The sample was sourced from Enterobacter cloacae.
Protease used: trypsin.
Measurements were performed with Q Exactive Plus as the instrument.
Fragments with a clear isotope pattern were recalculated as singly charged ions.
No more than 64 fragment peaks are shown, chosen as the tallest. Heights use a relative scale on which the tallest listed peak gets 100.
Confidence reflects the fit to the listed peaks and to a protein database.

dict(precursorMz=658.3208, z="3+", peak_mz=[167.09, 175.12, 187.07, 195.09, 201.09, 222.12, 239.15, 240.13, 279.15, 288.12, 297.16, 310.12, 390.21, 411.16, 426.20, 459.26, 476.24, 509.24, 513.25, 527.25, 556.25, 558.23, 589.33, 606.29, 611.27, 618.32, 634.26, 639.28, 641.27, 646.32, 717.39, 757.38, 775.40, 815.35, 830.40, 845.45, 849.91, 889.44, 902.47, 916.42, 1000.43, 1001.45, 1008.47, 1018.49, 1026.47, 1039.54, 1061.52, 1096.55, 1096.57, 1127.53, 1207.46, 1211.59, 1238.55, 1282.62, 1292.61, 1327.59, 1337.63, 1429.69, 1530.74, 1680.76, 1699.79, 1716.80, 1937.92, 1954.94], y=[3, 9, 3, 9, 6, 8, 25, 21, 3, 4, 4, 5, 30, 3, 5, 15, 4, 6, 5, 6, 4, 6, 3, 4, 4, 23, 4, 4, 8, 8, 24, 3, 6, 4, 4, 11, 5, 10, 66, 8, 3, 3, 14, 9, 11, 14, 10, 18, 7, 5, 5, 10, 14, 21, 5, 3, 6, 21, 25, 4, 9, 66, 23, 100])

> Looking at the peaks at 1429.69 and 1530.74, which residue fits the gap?
It works out to 101.05, which fits threonine (T) (residue mass 101.05).

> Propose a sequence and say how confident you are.
QKGETFADGHGQVLDTNR (confidence 0.99)

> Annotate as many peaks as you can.
167.09: int GH-CO | 175.12: y_1 | 187.07: int GE | 195.09: int GH | 239.15: b_2-H2O | 240.13: b_2-NH3 | 288.12: int GET | 297.16: b_3-NH3 | 310.12: int DGH | 390.21: y_3 | 426.20: b_4-NH3 | 527.25: b_5-NH3 | 556.25: b_11-NH3(2+) | 606.29: y_11(2+) | 618.32: y_5 | 717.39: y_6 | 830.40: y_15(2+) | 845.45: y_7 | 849.91: y_16-H2O(2+) | 902.47: y_8 | 916.42: b_9-H2O | 1039.54: y_9 | 1096.55: y_10 | 1211.59: y_11 | 1238.55: b_12-H2O | 1282.62: y_12 | 1337.63: b_13-H2O | 1429.69: y_13 | 1530.74: y_14 | 1699.79: y_16-NH3 | 1716.80: y_16

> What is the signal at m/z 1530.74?
Peak m/z 1530.74 -> y_14: the last 14 residues (TFADGHGQVLDTNR), charge 1+.